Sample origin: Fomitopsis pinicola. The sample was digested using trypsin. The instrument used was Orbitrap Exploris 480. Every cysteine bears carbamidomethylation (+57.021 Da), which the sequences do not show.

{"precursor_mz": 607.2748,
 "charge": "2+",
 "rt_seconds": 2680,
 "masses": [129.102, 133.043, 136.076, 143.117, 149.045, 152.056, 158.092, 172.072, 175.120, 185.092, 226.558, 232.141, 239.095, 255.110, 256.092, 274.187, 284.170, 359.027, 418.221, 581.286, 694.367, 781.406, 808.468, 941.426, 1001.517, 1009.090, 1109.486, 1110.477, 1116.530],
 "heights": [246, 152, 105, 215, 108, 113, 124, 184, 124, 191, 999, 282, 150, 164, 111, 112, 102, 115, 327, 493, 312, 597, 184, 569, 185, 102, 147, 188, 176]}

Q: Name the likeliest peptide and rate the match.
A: NGTCSLYWGR (99%)

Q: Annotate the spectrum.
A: 781.41 (y6) | 941.43 (y7) | 581.29 (y4) | 418.22 (y3) | 694.37 (y5) | 232.14 (y2) | 172.07 (b2) | 255.11 (b3-H2O) | 133.04 (imm C(cam)) | 175.12 (y1) | 158.09 (y1-NH3) | 256.09 (b3-NH3) | 136.08 (imm Y)

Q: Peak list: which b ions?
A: b2.

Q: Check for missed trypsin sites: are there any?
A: No.

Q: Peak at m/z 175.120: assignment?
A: The signal at m/z 175.120 corresponds to y1, namely the last residue (R), charge 1+.

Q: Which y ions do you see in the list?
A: y1, y2, y3, y4, y5, y6 and y7.